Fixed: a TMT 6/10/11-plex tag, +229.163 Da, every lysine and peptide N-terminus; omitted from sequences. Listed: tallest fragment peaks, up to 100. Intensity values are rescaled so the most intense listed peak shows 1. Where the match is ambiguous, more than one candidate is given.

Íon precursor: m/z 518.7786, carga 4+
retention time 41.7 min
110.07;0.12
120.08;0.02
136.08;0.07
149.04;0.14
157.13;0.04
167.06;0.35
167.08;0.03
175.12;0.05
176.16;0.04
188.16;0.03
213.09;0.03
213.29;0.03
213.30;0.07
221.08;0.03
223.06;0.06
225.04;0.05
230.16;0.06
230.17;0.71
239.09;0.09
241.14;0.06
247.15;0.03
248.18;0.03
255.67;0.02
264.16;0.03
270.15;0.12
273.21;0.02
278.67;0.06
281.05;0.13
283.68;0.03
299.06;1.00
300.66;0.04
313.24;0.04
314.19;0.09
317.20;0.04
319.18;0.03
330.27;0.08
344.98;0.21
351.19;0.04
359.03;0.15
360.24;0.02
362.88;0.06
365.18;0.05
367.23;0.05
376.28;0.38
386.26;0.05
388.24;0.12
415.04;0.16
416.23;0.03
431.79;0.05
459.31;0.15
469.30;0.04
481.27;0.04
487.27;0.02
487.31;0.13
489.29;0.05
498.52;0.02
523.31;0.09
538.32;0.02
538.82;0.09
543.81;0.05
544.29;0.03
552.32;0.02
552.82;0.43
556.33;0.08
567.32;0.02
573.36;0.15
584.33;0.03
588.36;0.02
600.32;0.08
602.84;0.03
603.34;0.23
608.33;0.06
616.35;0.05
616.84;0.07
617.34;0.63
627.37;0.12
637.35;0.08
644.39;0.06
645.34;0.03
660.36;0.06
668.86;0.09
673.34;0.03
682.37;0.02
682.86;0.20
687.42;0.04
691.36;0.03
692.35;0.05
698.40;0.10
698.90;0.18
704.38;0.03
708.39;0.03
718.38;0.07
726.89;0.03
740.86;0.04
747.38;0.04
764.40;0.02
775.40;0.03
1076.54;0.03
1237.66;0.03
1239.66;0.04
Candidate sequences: {"SAETEKEMANM[+15.9949]K": 0.99}
Formula: C78[13C]12H153N18[15N]3O29S2
Error: -2.2 ppm
Matched intensity: 38%
Bonds covered: 9 of 11
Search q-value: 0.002
Organism: Equus caballus
Observed mass: 2071.085 Da
Order not fixed by the main ion series: E3-E5
Annotated peaks: 376.28: y1 | 523.31: y2 | 637.35: y3 | 319.18: y3^2 | 708.39: y4 | 317.20: b1 | 388.24: b2 | 747.38: b5 | 552.82: b6^2 | 617.34: b7^2 | 682.86: b8^2 | 718.38: b9^2 | 775.40: b10^2 | 459.31: y2-CH4SO | 573.36: y3-CH4SO | 644.39: y4-CH4SO | 691.36: y4-NH3 | 600.32: b4-H2O | 543.81: b6-H2O^2 | 608.33: b7-H2O^2 | 360.24: a2 | 489.29: a3 | 588.36: internal TEK | 616.35: internal EKE | 230.17: intact tag

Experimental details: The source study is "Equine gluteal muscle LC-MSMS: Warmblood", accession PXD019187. Taxonomy: Equus caballus. The sample: strain: Warmblood; material: gluteus medius muscle; mixed groups: myofibrillar myopathy and control horses in one TMT10 set; extract: RIPA buffer protein extract, tryptic peptides. The peptides come from proteins digested with trypsin. Instrument for these spectra: Q Exactive HF.